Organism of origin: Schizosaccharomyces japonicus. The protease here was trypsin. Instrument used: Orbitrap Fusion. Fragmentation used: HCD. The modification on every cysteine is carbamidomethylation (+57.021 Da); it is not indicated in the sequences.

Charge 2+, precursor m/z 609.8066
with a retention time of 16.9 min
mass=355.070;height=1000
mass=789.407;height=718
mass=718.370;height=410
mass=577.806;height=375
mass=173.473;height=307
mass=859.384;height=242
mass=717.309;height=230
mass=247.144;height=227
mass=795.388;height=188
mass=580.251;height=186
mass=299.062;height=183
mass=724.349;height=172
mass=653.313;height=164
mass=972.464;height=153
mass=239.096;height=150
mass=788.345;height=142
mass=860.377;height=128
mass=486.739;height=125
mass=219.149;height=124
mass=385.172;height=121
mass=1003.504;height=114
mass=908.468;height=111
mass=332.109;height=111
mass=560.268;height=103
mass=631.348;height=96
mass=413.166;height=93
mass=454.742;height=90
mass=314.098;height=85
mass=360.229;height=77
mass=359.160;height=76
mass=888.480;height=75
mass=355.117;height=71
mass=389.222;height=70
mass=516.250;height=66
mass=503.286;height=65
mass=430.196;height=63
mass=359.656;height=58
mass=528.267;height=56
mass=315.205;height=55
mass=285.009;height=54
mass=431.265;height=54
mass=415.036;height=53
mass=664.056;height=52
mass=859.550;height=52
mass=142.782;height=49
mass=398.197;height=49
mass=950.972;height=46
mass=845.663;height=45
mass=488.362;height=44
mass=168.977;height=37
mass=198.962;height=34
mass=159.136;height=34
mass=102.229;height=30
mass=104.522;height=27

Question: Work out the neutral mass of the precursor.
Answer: First m/z − 1.00728, then × 2: 1217.599 Da.

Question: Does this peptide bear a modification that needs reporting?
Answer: Yes, it is modified: oxidation on M10.

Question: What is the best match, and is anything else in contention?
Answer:
#1 VFIAAHGNSM(+15.99)R (confident)

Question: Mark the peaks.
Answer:
- 219.149: a2
- 247.144: b2
- 359.160: y6(2+)
- 360.229: b3
- 398.197: y8-64(2+)
- 430.196: y8(2+)
- 431.265: b4
- 486.739: y9(2+)
- 516.250: y5-64
- 560.268: y10(2+)
- 577.806: parent-64(2+)
- 580.251: y5
- 653.313: y6-64
- 717.309: y6
- 724.349: y7-64
- 788.345: y7
- 795.388: y8-64
- 859.384: y8
- 908.468: y9-64
- 972.464: y9